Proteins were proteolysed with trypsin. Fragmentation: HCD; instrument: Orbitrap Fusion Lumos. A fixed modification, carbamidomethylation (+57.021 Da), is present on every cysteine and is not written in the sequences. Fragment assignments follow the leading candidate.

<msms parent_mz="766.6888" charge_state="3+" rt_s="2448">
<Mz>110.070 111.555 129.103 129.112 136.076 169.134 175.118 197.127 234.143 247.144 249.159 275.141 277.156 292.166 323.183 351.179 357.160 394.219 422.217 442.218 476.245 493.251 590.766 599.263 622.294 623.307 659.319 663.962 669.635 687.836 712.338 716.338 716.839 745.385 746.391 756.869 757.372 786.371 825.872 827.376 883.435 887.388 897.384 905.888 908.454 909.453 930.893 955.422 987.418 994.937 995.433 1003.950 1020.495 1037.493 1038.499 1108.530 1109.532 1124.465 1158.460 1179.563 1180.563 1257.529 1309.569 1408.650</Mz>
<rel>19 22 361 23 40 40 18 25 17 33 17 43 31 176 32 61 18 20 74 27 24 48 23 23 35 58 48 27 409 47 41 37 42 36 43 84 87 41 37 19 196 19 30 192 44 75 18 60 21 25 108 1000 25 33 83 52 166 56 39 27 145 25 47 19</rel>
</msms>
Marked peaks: H immonium 110.070; y1-18 129.103; Y immonium 136.076; int PV-28 169.134; int PV 197.127; y2 234.143; b2-17 275.141; b2 292.166; int PVC 357.160; y7^2+ 442.218; y4 476.245; y9^2+ 590.766; int PVCNQ 599.263; y16^3+ 669.635; y17^3+ 712.338; y6 786.371; y13^2+ 825.872; y7 883.435; y14-17^2+ 897.384; y14^2+ 905.888; y15^2+ 955.422; y16-18^2+ 994.937; y16-17^2+ 995.433; y16^2+ 1003.950; y8 1020.495; y10 1309.569; y11 1408.650
Best hit: YKPVCNQVECHPYFNQSK (99%)
Formula: C101H148N28O30S2
Theoretical neutral mass: 2297.0358 Da
Precursor error: +3.8 ppm
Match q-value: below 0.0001
Measured neutral mass: 2297.045 Da
Residues whose order the peaks leave open: N6-Q7, Y13-F14, N15-Q16, S17-K18
Looks chimeric with: VGGHAAEYGAEALER, 2+, precursor 765.37. Ions: y1 175.118; b4 351.179; b5 422.217; b6 493.251; b7 622.294; y7 745.385; y8 908.454; y9 1037.493; y10 1108.530; y11 1179.563